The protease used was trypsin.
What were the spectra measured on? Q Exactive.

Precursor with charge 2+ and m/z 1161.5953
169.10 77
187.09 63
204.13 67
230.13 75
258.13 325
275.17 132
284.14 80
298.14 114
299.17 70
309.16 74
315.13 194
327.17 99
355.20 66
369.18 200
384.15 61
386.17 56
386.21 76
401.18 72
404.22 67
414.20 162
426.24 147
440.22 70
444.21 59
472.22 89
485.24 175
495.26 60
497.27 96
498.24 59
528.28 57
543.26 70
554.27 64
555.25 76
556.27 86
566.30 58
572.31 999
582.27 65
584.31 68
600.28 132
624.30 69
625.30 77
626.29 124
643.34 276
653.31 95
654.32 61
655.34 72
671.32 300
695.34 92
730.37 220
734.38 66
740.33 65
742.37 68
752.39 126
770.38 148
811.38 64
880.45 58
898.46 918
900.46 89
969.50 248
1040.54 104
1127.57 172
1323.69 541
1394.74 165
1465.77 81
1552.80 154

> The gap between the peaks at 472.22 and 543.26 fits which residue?
Subtraction gives 71.04, which matches the residue mass of alanine (A) (71.04).

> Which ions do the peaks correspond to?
{"169.10": "internal AP", "204.13": "y2", "230.13": "a2", "258.13": "b2", "275.17": "y3", "298.14": "internal PAE", "299.17": "internal AGAV", "315.13": "internal DAGA", "327.17": "internal SAAP", "355.20": "internal APVS", "369.18": "internal APAE", "401.18": "internal WVD", "404.22": "y4", "472.22": "b4", "495.26": "internal PASAPA", "543.26": "b5", "572.31": "y6", "582.27": "b6-H2O", "600.28": "b6", "643.34": "y7", "653.31": "b7-H2O", "671.32": "b7", "730.37": "y8", "770.38": "b8", "880.45": "y10-H2O", "898.46": "y10", "969.50": "y11", "1040.54": "y12", "1127.57": "y13", "1323.69": "y15", "1394.74": "y16", "1465.77": "y17", "1552.80": "y18"}

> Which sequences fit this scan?
AWVDAGAVSAAPVSAAPASAPAEAGK (99%)

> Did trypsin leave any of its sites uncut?
The peptide contains none.

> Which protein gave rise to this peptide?
Putative Cytochrome c (NITMOv2_0731, A0A0K2G980), residues 157 to 182.